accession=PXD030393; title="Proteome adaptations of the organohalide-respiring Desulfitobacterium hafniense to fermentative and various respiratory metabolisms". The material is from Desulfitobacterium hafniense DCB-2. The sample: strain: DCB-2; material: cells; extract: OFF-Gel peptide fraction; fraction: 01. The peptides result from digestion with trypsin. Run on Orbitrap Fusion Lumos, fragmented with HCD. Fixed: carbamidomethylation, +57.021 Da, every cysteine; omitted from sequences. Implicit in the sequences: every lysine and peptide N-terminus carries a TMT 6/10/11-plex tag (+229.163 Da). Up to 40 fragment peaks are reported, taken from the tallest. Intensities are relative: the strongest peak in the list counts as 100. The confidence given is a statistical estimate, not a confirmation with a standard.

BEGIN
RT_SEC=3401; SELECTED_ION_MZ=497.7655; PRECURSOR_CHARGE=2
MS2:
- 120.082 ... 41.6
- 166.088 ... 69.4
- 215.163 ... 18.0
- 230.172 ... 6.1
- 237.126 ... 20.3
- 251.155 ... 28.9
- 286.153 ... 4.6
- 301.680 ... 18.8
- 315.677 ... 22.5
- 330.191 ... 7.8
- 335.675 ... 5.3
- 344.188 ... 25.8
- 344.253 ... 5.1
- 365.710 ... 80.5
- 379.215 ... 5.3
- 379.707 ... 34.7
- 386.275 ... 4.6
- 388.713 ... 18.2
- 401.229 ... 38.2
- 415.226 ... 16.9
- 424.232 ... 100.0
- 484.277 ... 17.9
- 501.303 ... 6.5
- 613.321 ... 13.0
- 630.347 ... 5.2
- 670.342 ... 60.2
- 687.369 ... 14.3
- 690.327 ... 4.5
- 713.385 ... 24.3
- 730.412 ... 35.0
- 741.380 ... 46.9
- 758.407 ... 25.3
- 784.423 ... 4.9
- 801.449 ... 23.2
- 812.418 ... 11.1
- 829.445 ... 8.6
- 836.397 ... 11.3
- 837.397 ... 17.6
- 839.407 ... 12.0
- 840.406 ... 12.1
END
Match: RDEGAAF (prob. 99%)
Precursor mass error: +8.2 ppm
Protein match: Glycoside hydrolase family 18 (Dhaf_4489, B8FWJ2)
Precursor neutral mass: 993.516 Da
Peaks accounted for: imm. F (120.08); y1 (166.09); tag ion (230.17); y2 (237.13); b4-NH3 2+ (335.68); b4 2+ (344.19); b5 2+ (379.71); b1 (386.28); b6 2+ (415.23); b2-NH3 (484.28); b2 (501.30); b3-NH3 (613.32); b3 (630.35); b4-NH3 (670.34); b4 (687.37); a5 (730.41); b5-NH3 (741.38); b5 (758.41); a6 (801.45); b6-NH3 (812.42); b6 (829.45)